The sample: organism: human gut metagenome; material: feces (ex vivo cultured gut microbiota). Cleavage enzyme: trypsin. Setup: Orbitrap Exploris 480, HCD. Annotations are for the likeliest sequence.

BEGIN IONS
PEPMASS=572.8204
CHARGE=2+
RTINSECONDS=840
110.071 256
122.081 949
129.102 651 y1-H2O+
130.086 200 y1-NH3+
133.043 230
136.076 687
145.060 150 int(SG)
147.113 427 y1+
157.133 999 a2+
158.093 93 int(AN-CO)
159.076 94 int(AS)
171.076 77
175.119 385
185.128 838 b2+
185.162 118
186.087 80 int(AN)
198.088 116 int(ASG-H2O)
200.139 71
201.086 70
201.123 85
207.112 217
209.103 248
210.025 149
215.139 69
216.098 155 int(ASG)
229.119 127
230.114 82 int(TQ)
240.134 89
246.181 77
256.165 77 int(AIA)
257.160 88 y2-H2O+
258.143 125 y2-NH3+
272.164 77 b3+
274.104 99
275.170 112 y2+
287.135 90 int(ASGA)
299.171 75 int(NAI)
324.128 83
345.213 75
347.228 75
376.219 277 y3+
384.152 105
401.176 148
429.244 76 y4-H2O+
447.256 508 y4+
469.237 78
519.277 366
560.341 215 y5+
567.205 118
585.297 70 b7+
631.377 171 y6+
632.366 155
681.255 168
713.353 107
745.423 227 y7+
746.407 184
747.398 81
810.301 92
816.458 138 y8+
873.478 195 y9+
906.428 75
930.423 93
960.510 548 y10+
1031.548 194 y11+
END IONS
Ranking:
1. LASGANAIATQK, probability 0.99
Mods: none; Elemental formula: C48H85N15O17; Calculated mass: 1143.6248 Da; Precursor mass error: +1.3 ppm; Order not fixed by the main ion series: none
Likely also present: AHDENNEC[Carbamidomethyl]NIGDTVK/3 at m/z 572.58, with b2+ 209.103, y2+ 246.181, b3+ 324.128, y3+ 347.228, y5+ 519.277, y6+ 632.366, b6+ 681.255, y7+ 746.407, b7+ 810.301, y8+ 906.428